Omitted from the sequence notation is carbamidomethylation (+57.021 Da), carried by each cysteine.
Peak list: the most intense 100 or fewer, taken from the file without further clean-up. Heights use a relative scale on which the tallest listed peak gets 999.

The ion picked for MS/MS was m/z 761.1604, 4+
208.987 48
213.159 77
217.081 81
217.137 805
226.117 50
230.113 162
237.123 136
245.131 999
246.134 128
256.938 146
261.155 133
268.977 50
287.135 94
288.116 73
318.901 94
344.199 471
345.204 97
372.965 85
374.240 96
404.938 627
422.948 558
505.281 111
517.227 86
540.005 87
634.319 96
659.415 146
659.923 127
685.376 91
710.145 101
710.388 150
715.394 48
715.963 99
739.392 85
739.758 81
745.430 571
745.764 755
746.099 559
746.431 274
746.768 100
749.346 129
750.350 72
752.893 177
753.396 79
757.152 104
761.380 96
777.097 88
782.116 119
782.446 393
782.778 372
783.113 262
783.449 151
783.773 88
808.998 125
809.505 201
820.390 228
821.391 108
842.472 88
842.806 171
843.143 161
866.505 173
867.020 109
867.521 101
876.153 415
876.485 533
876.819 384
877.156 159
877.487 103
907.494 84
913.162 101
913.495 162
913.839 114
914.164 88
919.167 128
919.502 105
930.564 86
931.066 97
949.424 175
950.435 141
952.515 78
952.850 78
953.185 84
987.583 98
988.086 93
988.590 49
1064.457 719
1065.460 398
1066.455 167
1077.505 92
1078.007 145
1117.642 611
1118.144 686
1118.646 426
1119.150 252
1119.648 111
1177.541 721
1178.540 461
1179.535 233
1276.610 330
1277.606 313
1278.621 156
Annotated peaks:
| m/z | ion |
|---|---|
| 288.116 | b3 |
| 517.227 | b5 |
| 659.415 | y10 2+ |
| 659.923 | y10 2+ iso1 |
| 715.963 | y11 2+ |
| 745.430 | y17 3+ |
| 745.764 | y17 3+ iso1 |
| 746.099 | y17 3+ iso2 |
| 746.431 | y17 3+ iso3 |
| 808.998 | y12 2+ |
| 809.505 | y12 2+ iso1 |
| 842.472 | y19 3+ |
| 842.806 | y19 3+ iso1 |
| 843.143 | y19 3+ iso2 |
| 866.505 | y13 2+ |
| 876.153 | y20 3+ |
| 876.485 | y20 3+ iso1 |
| 876.819 | y20 3+ iso2 |
| 877.156 | y20 3+ iso3 |
| 930.564 | y14 2+ |
| 931.066 | y14 2+ iso1 |
| 952.515 | y22 3+ |
| 952.850 | y22 3+ iso1 |
| 953.185 | y22 3+ iso2 |
| 987.583 | y15 2+ |
| 988.086 | y15 2+ iso1 |
| 988.590 | y15 2+ iso2 |
| 1117.642 | y17 2+ |
| 1118.144 | y17 2+ iso1 |
| 1118.646 | y17 2+ iso2 |
| 1119.150 | y17 2+ iso3 |
Sequence: ADTQTYQPYNKDWIKEKIYVLLRR
Confidence: confident
Runners-up: nothing close
Calculated monoisotopic mass: 3040.6134 Da
Precursor mass error: -0.3 ppm
Bond coverage: 11 of 23
Protein: Enhancer of rudimentary homolog (ERH, P84090)
Location: 74-97
Observed mass: 3040.612 Da

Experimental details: Taxon: Homo sapiens. Conditions of this sample: method: label-free. Enzymatic digestion was performed using trypsin. The peptide ions were fragmented by HCD.